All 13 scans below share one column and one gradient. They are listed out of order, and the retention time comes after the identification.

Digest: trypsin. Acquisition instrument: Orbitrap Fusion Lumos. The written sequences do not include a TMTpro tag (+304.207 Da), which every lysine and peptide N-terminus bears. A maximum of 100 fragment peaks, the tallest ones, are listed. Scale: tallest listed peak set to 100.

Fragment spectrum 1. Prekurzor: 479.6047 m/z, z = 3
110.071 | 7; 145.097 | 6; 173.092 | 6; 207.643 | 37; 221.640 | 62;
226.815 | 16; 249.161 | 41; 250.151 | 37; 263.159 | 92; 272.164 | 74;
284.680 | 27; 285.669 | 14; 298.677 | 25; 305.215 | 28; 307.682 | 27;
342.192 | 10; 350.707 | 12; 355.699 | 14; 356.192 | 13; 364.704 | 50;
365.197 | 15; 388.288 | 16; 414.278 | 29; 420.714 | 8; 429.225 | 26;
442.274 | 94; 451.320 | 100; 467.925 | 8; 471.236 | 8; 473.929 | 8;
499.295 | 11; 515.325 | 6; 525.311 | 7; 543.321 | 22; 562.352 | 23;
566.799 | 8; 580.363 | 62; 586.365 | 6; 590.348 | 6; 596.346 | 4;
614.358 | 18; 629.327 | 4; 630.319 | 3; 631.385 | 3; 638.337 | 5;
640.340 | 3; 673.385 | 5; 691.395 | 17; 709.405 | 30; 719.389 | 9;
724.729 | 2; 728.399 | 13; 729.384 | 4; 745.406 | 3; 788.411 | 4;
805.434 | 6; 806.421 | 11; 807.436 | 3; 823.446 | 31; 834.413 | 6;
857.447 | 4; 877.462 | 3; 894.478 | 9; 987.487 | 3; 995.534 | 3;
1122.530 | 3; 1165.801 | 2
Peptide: HTANEEK
Match probability: 99%
Competing matches: none
Peak identities: 451.320 = y1, 580.363 = y2, 709.405 = y3, 823.446 = y4, 894.478 = y5, 995.534 = y6, 442.274 = b1, 221.640 = b1 2+, 543.321 = b2, 272.164 = b2 2+, 614.358 = b3, 307.682 = b3 2+, 728.399 = b4, 364.704 = b4 2+, 857.447 = b5, 429.225 = b5 2+, 562.352 = y2-H2O, 691.395 = y3-H2O, 805.434 = y4-H2O, 806.421 = y4-NH3, 877.462 = y5-NH3, 525.311 = b2-H2O, 263.159 = b2-H2O 2+, 596.346 = b3-H2O, 298.677 = b3-H2O 2+, 355.699 = b4-H2O 2+, 356.192 = b4-NH3 2+, 420.714 = b5-NH3 2+, 414.278 = a1, 515.325 = a2, 586.365 = a3, 473.929 = precursor-NH3 3+, 145.097 = int. TA-CO, 173.092 = int. TA, 110.071 = H immonium, 305.215 = intact tag
tR = 25.3 min

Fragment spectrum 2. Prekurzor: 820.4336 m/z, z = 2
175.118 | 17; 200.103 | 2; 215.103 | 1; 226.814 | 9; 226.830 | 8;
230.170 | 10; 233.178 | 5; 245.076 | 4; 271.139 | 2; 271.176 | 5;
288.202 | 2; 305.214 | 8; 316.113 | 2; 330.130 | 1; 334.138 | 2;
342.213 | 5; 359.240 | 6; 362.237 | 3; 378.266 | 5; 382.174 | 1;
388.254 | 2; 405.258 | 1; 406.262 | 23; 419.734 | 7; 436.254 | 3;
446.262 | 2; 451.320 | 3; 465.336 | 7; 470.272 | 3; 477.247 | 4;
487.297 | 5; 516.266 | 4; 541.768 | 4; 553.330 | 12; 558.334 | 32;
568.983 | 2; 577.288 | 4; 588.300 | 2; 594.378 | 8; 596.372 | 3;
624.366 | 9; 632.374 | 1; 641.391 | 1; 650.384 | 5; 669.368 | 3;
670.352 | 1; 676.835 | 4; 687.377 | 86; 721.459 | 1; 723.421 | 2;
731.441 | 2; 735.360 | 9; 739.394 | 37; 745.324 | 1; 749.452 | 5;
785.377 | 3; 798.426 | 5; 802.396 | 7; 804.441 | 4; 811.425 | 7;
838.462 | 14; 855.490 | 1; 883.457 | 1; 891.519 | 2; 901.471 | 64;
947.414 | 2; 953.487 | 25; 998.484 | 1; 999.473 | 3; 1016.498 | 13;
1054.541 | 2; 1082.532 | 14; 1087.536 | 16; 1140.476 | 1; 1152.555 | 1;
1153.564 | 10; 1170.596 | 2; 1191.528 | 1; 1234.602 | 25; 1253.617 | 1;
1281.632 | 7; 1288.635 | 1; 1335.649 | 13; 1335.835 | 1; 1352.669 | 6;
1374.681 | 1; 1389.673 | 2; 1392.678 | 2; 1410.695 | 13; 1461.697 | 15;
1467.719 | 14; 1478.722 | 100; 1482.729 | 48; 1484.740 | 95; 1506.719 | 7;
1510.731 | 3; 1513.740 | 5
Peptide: TFADVDEAQALR
Match probability: 99%
Competing matches: none
Peak identities: 175.118 = y1, 288.202 = y2, 359.240 = y3, 487.297 = y4, 558.334 = y5, 687.377 = y6, 802.396 = y7, 901.471 = y8, 1016.498 = y9, 1087.536 = y10, 1234.602 = y11, 406.262 = b1, 553.330 = b2, 624.366 = b3, 739.394 = b4, 838.462 = b5, 953.487 = b6, 1082.532 = b7, 1153.564 = b8, 1281.632 = b9, 1352.669 = b10, 271.176 = y2-NH3, 342.213 = y3-NH3, 470.272 = y4-NH3, 669.368 = y6-H2O, 670.352 = y6-NH3, 785.377 = y7-NH3, 883.457 = y8-H2O, 998.484 = y9-H2O, 999.473 = y9-NH3, 378.266 = a1, 596.372 = a3, 1054.541 = a7, 811.425 = precursor-H2O 2+, 200.103 = int. AQ, 215.103 = int. DV, 245.076 = int. DE, 271.139 = int. AQA, 316.113 = int. DEA, 330.130 = int. DVD, 334.138 = int. FAD, 305.214 = intact tag
tR = 62.4 min

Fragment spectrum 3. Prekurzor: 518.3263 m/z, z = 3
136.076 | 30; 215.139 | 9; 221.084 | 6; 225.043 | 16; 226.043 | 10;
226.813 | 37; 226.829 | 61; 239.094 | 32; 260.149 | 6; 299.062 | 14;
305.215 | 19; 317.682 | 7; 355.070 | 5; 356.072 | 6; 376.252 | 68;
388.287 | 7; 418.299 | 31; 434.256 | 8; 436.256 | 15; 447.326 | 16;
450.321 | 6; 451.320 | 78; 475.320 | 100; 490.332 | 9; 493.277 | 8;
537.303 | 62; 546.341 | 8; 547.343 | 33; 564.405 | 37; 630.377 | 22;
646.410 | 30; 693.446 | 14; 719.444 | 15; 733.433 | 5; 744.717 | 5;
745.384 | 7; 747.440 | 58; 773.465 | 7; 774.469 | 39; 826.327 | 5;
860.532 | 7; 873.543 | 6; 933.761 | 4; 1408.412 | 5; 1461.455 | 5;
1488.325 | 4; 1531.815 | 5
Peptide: MTPLLELK
Match probability: 99%
Competing matches: none
Peak identities: 451.320 = y1, 564.405 = y2, 693.446 = y3, 436.256 = b1, 537.303 = b2, 747.440 = b4, 860.532 = b5, 719.444 = a4, 305.215 = intact tag
tR = 84.3 min

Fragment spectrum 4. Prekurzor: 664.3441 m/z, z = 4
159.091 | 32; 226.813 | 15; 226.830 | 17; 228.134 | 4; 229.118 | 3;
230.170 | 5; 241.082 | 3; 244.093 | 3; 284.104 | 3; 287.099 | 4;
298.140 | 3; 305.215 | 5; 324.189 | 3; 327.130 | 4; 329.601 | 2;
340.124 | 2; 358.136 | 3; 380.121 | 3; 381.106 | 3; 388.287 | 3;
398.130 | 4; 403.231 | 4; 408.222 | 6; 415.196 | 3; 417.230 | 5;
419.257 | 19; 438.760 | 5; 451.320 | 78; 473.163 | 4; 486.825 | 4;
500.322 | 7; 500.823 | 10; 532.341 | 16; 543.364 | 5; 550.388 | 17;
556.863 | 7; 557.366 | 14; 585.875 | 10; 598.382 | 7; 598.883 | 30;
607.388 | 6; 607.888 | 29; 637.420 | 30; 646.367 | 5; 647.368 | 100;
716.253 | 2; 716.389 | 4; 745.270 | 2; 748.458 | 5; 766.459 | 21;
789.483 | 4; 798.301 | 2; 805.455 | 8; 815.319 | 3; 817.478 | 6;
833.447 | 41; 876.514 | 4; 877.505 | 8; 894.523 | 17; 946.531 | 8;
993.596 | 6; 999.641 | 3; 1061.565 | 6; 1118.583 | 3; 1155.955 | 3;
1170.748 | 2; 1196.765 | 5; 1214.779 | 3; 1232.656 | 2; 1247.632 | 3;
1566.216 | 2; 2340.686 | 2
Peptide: NIDWLDGEGNDQVQESVK
Match probability: 99%
Competing matches: none
Peak identities: 451.320 = y1, 550.388 = y2, 637.420 = y3, 766.459 = y4, 894.523 = y5, 993.596 = y6, 419.257 = b1, 532.341 = b2, 647.368 = b3, 833.447 = b4, 946.531 = b5, 1061.565 = b6, 1118.583 = b7, 1247.632 = b8, 748.458 = y4-H2O, 876.514 = y5-H2O, 438.760 = y5-H2O 2+, 805.455 = a4, 228.134 = int. QV, 229.118 = int. ID, 244.093 = int. DQ, 287.099 = int. GND, 358.136 = int. NDQ, 415.196 = int. IDW, 159.091 = W immonium, 305.215 = intact tag
tR = 74.6 min

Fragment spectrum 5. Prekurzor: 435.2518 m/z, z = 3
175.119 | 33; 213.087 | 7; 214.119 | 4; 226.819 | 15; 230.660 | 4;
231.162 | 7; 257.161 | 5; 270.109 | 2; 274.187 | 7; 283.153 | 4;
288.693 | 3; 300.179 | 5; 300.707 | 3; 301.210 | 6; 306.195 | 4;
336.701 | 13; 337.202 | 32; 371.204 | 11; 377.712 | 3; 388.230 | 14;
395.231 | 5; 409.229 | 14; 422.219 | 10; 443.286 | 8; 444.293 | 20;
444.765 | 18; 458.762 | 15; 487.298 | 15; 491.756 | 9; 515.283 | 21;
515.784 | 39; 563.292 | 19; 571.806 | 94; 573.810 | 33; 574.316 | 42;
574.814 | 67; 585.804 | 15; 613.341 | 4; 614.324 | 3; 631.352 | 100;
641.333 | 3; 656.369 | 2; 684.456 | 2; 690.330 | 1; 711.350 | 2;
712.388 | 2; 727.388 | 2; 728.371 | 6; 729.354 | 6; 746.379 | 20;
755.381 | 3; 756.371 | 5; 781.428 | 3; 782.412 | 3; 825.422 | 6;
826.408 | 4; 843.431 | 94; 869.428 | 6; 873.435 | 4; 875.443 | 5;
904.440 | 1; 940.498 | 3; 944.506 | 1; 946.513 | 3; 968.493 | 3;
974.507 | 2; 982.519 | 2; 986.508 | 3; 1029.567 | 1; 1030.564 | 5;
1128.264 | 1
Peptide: RPDGSVNVR
Match probability: 99%
Competing matches: none
Peak identities: 175.119 = y1, 274.187 = y2, 388.230 = y3, 487.298 = y4, 631.352 = y6, 746.379 = y7, 843.431 = y8, 422.219 = y8 2+, 231.162 = b1 2+, 337.202 = b3 2+, 409.229 = b5 2+, 458.762 = b6 2+, 1030.564 = b7, 515.784 = b7 2+, 257.161 = y2-NH3, 371.204 = y3-NH3, 613.341 = y6-H2O, 614.324 = y6-NH3, 728.371 = y7-H2O, 729.354 = y7-NH3, 825.422 = y8-H2O, 826.408 = y8-NH3, 656.369 = b3-NH3, 213.087 = int. PD, 214.119 = int. VN, 270.109 = int. PDG
tR = 29.6 min

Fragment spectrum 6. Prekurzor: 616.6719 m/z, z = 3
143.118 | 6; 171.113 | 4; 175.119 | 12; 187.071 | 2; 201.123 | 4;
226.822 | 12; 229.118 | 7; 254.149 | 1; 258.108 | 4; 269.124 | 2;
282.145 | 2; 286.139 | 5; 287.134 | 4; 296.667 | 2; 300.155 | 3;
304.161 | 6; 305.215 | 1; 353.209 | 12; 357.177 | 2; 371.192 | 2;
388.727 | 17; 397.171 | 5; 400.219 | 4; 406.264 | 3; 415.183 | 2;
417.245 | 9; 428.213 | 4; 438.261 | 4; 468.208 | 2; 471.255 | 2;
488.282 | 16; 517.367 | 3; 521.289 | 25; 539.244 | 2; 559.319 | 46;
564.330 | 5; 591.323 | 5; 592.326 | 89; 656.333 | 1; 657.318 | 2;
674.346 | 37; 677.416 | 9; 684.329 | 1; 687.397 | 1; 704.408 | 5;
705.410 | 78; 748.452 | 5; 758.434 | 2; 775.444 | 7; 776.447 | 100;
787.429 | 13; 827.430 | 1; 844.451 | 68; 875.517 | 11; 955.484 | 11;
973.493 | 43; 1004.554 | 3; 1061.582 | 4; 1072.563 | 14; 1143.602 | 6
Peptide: TDALAVEGLDAAIER
Match probability: 99%
Competing matches: none
Peak identities: 175.119 = y1, 304.161 = y2, 417.245 = y3, 488.282 = y4, 559.319 = y5, 674.346 = y6, 787.429 = y7, 844.451 = y8, 973.493 = y9, 1072.563 = y10, 1143.602 = y11, 406.264 = b1, 521.289 = b2, 592.326 = b3, 705.410 = b4, 776.447 = b5, 875.517 = b6, 1004.554 = b7, 1061.582 = b8, 287.134 = y2-NH3, 400.219 = y3-NH3, 471.255 = y4-NH3, 656.333 = y6-H2O, 657.318 = y6-NH3, 827.430 = y8-NH3, 955.484 = y9-H2O, 687.397 = b4-H2O, 758.434 = b5-H2O, 564.330 = a3, 677.416 = a4, 748.452 = a5, 143.118 = int. AV-CO, 171.113 = int. AV, 187.071 = int. DA, 201.123 = int. VE-CO, 229.118 = int. VE, 258.108 = int. DAA, 286.139 = int. VEG, 300.155 = int. DAL, 357.177 = int. AVEG, 371.192 = int. DALA, 415.183 = int. EGLD, 305.215 = intact tag
tR = 78.4 min

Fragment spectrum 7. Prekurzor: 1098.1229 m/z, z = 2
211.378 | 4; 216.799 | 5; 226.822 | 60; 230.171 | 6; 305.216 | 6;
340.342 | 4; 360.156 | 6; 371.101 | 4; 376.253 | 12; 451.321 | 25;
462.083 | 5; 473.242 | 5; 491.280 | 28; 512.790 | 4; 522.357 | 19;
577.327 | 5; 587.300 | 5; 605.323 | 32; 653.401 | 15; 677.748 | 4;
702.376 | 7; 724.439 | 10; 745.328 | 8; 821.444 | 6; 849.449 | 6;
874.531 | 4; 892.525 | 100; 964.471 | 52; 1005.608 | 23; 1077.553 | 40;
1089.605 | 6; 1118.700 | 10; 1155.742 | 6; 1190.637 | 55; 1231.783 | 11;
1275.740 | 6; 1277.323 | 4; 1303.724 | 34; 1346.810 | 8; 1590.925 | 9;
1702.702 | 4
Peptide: ADNPFDLLLPAAMAK
Match probability: 99%
Competing matches: none
Peak identities: 451.321 = y1, 522.357 = y2, 653.401 = y3, 724.439 = y4, 892.525 = y6, 1005.608 = y7, 1118.700 = y8, 1231.783 = y9, 1346.810 = y10, 1590.925 = y12, 376.253 = b1, 491.280 = b2, 605.323 = b3, 702.376 = b4, 849.449 = b5, 964.471 = b6, 1077.553 = b7, 1190.637 = b8, 1303.724 = b9, 577.327 = a3, 821.444 = a5, 1089.605 = precursor-NH3 2+, 360.156 = int. PFD, 473.242 = int. PFDL, 305.216 = intact tag
tR = 93.7 min

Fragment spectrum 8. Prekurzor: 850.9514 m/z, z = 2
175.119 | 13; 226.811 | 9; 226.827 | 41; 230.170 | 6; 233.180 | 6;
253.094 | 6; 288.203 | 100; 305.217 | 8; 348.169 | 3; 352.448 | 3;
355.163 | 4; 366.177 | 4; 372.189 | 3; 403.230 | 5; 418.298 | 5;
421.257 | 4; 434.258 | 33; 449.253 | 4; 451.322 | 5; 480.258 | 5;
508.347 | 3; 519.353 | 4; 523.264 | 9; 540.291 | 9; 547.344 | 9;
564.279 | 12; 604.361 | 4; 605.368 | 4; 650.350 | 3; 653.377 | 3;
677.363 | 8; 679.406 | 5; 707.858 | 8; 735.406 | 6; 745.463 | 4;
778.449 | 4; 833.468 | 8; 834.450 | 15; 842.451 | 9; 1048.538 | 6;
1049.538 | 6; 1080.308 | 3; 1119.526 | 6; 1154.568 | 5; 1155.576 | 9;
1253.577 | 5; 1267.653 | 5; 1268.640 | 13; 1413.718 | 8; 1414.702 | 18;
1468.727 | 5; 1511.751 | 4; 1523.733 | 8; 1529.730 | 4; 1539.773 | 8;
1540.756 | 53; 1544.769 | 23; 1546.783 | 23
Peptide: ELGMDPTIHDIR
Match probability: 99%
Competing matches: none
Peak identities: 175.119 = y1, 288.203 = y2, 403.230 = y3, 540.291 = y4, 653.377 = y5, 1154.568 = y10, 1267.653 = y11, 434.258 = b1, 547.344 = b2, 604.361 = b3, 735.406 = b4, 1048.538 = b7, 1413.718 = b10, 523.264 = y4-NH3, 833.468 = y7-H2O, 834.450 = y7-NH3, 519.353 = a2, 842.451 = precursor-NH3 2+, 253.094 = int. HD, 366.177 = int. IHD, 449.253 = int. PTIH, 564.279 = int. PTIHD, 677.363 = int. PTIHDI, 305.217 = intact tag, 1049.538 = b7 iso1
tR = 58.9 min

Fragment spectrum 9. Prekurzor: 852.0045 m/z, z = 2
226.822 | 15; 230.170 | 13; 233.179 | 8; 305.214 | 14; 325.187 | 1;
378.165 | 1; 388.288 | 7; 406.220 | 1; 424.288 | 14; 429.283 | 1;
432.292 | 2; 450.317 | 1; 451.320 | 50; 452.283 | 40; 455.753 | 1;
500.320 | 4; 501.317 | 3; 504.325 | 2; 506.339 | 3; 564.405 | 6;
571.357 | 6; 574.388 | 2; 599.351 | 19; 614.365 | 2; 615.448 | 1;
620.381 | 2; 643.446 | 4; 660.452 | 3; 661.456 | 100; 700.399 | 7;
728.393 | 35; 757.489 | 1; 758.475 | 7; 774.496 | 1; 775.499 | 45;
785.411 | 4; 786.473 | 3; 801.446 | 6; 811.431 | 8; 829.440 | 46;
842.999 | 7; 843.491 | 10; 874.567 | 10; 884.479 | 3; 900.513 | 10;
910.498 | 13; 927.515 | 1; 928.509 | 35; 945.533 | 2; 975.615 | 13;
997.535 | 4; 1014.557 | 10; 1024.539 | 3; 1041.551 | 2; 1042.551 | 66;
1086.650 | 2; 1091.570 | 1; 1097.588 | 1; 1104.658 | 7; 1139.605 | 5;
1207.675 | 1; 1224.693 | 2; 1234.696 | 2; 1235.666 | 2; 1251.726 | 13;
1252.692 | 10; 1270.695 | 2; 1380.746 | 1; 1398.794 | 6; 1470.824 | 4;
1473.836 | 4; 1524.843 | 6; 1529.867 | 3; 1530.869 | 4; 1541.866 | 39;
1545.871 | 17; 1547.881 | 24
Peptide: FFETVNPLK
Match probability: 99%
Competing matches: none
Peak identities: 451.320 = y1, 564.405 = y2, 661.456 = y3, 775.499 = y4, 874.567 = y5, 975.615 = y6, 1104.658 = y7, 1251.726 = y8, 452.283 = b1, 599.351 = b2, 728.393 = b3, 829.440 = b4, 928.509 = b5, 1042.551 = b6, 1139.605 = b7, 1252.692 = b8, 643.446 = y3-H2O, 757.489 = y4-H2O, 758.475 = y4-NH3, 1086.650 = y7-H2O, 811.431 = b4-H2O, 910.498 = b5-H2O, 1024.539 = b6-H2O, 1235.666 = b8-NH3, 424.288 = a1, 571.357 = a2, 700.399 = a3, 801.446 = a4, 900.513 = a5, 1014.557 = a6, 1224.693 = a8, 842.999 = precursor-H2O 2+, 843.491 = precursor-NH3 2+, 325.187 = int. NPL, 378.165 = int. FET, 305.214 = intact tag
tR = 84.2 min

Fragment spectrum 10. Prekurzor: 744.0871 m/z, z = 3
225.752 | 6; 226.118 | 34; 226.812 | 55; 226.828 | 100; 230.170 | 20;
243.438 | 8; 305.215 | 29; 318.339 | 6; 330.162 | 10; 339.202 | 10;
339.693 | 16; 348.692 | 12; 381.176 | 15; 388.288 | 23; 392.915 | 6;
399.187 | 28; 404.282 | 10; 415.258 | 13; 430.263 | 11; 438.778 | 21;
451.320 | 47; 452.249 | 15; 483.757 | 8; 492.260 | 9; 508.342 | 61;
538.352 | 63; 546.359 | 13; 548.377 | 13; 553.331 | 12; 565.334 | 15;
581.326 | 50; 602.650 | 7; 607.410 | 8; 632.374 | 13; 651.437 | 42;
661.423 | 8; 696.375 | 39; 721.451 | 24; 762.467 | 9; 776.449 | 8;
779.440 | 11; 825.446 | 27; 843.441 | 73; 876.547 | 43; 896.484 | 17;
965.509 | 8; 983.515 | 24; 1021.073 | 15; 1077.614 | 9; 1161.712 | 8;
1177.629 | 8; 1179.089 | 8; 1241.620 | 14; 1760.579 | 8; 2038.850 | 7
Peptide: M(+15.99)LMFPVSDLPQLSK
Match probability: 99%
Competing matches: none
Peak identities: 451.320 = y1, 538.352 = y2, 651.437 = y3, 876.547 = y5, 438.778 = y5 2+, 452.249 = b1, 565.334 = b2, 696.375 = b3, 843.441 = b4, 1241.620 = b8, 762.467 = y4-NH3, 430.263 = y5-NH3 2+, 632.374 = b3-CH4SO, 779.440 = b4-CH4SO, 1177.629 = b8-CH4SO, 339.202 = int. LPQ, 399.187 = int. PVSD, 305.215 = intact tag
tR = 87.8 min

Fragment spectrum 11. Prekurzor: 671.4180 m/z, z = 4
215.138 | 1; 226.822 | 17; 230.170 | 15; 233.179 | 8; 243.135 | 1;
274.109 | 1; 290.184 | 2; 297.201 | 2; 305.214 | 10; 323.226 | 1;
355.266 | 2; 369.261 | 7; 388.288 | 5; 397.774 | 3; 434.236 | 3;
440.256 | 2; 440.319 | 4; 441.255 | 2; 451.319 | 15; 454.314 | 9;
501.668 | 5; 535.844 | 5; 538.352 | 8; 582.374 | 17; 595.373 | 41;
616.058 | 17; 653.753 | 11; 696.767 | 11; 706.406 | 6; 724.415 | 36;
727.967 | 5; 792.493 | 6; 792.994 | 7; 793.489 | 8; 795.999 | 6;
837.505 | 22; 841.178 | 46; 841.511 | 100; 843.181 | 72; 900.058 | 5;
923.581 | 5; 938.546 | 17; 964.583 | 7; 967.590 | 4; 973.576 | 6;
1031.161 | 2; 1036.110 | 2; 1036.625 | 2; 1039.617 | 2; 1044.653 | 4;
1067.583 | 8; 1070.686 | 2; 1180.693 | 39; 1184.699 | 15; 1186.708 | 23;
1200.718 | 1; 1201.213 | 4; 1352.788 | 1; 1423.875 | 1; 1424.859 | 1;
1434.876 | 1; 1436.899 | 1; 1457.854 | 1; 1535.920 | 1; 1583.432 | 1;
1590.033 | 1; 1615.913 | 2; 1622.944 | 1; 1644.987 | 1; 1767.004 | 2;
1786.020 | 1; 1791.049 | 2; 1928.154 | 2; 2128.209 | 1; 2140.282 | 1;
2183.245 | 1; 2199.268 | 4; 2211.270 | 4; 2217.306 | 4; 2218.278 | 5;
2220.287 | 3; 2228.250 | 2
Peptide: KGIYKLETIEGSK
Match probability: 99%
Competing matches: none
Peak identities: 451.319 = y1, 538.352 = y2, 595.373 = y3, 724.415 = y4, 837.505 = y5, 938.546 = y6, 1067.583 = y7, 973.576 = y12 2+, 369.261 = b1 2+, 397.774 = b2 2+, 454.314 = b3 2+, 1070.686 = b4, 535.844 = b4 2+, 501.668 = b5 3+, 582.374 = b7 3+, 923.581 = b8 2+, 616.058 = b8 3+, 653.753 = b9 3+, 1044.653 = b10 2+, 696.767 = b10 3+, 706.406 = y4-H2O, 215.138 = int. TI, 243.135 = int. LE, 305.214 = intact tag
tR = 67.2 min

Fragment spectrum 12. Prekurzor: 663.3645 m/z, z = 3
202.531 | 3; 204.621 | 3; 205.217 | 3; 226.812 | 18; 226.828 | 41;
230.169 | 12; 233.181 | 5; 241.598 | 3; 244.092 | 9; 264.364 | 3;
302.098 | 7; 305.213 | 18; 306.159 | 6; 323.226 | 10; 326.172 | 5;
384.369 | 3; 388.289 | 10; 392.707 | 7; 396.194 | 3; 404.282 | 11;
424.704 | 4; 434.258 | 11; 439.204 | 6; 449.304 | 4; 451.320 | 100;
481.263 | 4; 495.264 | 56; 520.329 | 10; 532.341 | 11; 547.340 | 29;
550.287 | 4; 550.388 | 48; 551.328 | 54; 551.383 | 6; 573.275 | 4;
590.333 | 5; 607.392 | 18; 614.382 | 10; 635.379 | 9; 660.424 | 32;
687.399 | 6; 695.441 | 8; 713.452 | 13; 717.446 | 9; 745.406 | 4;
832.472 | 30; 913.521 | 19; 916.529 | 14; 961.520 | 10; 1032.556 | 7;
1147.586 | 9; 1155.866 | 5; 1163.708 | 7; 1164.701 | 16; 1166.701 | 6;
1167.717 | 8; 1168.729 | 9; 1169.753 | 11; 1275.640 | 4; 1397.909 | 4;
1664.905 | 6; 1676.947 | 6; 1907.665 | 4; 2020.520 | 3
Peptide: EILGDEADQYVK
Match probability: 99%
Competing matches: none
Peak identities: 451.320 = y1, 550.388 = y2, 713.452 = y3, 434.258 = b1, 547.340 = b2, 660.424 = b3, 717.446 = b4, 832.472 = b5, 961.520 = b6, 1032.556 = b7, 1147.586 = b8, 1275.640 = b9, 695.441 = y3-H2O, 302.098 = int. GDE, 305.213 = intact tag
tR = 68.1 min

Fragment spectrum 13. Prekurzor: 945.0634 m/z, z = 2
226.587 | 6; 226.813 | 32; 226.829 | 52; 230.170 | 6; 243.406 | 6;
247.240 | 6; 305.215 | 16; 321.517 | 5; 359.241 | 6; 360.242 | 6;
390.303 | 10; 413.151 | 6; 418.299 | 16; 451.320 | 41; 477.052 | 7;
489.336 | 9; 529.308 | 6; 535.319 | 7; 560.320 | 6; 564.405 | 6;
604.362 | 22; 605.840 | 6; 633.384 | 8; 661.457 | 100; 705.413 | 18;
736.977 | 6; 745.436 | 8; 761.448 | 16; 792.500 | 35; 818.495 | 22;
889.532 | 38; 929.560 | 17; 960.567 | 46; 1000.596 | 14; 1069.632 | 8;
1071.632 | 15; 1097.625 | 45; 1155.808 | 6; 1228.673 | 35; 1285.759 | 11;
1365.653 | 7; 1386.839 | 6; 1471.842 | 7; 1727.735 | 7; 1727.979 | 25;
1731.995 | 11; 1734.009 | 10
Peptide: LADTIAAHMPLK
Match probability: 99%
Competing matches: none
Peak identities: 451.320 = y1, 564.405 = y2, 661.457 = y3, 792.500 = y4, 929.560 = y5, 1000.596 = y6, 1071.632 = y7, 1285.759 = y9, 1471.842 = y11, 418.299 = b1, 489.336 = b2, 604.362 = b3, 705.413 = b4, 818.495 = b5, 889.532 = b6, 960.567 = b7, 1097.625 = b8, 1228.673 = b9, 390.303 = a1, 1069.632 = a8, 305.215 = intact tag
tR = 79.6 min